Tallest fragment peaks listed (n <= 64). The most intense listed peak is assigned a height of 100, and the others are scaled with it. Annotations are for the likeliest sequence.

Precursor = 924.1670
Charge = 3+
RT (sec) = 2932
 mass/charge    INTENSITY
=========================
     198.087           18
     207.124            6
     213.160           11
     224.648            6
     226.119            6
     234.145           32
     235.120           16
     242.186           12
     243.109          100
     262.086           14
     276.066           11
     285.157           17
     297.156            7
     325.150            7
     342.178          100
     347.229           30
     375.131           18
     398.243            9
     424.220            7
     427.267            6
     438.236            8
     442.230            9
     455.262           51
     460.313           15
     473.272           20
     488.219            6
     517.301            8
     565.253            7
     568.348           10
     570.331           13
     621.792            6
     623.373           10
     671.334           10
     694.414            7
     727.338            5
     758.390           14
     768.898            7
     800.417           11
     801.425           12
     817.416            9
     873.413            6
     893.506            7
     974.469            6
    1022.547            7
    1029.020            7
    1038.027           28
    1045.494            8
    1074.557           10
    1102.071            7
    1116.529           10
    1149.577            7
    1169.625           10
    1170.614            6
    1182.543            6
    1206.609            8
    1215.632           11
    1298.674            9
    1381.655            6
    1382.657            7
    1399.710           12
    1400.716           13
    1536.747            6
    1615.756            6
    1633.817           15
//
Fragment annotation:
234.145 y2 +SK
347.229 y3 +L
460.313 y4 +I
623.373 y5 +Y
694.414 y6 +A
893.506 y8 +AQ
1022.547 y9 +E
1169.625 y10 +F
1298.674 y11 +E
1399.710 y12 +T
1536.747 y13 +H
768.898 y13++
1633.817 y14 +P
817.416 y14++
1038.027 y19++
1102.071 y20++ +K
243.109 b2 +(cam)-GQ
342.178 b3 +V
455.262 b4 +I
568.348 b5 +I
801.425 b15++
1074.557 b20++
1029.020 y19-H2O++
325.150 b3-NH3
438.236 b4-NH3
427.267 a4
207.124 int. PH-CO
213.160 int. VI
235.120 int. PH
242.186 int. IK
442.230 int. PGSVT
1400.716 y12 isotope
First choice: (cam)-GQVIIKPGSVTPHTEFEAQAYILSK
Match probability: 70%

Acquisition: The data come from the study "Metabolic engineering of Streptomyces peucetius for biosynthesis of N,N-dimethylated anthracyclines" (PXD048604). Sample origin: Streptomyces peucetius subsp. caesius. Peptides were produced with trypsin as the protease. Fragmentation was carried out by HCD, with Q Exactive HF as the instrument.